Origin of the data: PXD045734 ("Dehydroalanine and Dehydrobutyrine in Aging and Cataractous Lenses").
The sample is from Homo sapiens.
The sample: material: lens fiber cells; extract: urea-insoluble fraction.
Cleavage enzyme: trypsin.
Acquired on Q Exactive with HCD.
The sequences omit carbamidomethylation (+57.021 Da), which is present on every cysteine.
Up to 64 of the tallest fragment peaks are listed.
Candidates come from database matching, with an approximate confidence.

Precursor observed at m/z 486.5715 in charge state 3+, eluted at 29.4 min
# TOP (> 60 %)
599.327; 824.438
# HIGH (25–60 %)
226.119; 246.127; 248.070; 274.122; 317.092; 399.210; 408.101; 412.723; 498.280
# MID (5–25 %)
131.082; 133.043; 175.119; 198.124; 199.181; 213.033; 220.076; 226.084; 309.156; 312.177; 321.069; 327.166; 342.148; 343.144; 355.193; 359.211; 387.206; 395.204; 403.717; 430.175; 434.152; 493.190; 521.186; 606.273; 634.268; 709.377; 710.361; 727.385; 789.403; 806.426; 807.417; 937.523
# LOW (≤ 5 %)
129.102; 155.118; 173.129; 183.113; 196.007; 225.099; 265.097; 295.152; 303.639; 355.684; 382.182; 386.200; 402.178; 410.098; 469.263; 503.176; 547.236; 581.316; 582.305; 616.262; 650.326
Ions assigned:
- imm. C(cam), 133.043
- y1, 175.119
- int. PQ-CO, 198.124
- a2, 220.076
- int. SH, 225.099
- int. PQ, 226.119
- int. CL-CO, 246.127
- b2, 248.070
- int. CL, 274.122
- y2-NH3, 295.152
- int. PQT-H2O, 309.156
- y2, 312.177
- int. CC, 321.069
- int. PQT, 327.166
- y6-H2O^2, 355.193
- y6-NH3^2, 355.684
- y3-NH3, 382.182
- int. CLI, 387.206
- y3, 399.210
- y7-H2O^2, 403.717
- b3, 408.101
- y7^2, 412.723
- int. CCL, 434.152
- y8^2, 469.263
- a4, 493.190
- y4, 498.280
- b4-H2O, 503.176
- b4, 521.186
- int. CCLI, 547.236
- y5-H2O, 581.316
- y5-NH3, 582.305
- y5, 599.327
- a5, 606.273
- b5-H2O, 616.262
- b5, 634.268
- int. PQTVSH, 650.326
- y6-H2O, 709.377
- y6-NH3, 710.361
- y6, 727.385
- y7-H2O, 806.426
- y7-NH3, 807.417
- y7, 824.438
- y8, 937.523
Rank 1: SCCLIPQTVSHR
Confidence in the match: high, 99%
PTMs: only the fixed ones
Molecular formula: C59H100N20O19S2
Monoisotopic mass: 1456.6915 Da
Error: +0.8 ppm
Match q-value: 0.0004
Source protein: Gamma-crystallin C (CRYGC, P07315)
Location: 78-89
Protein's organism: Homo sapiens
Measured neutral mass: 1456.693 Da
Residues the ladder does not order: S1-C2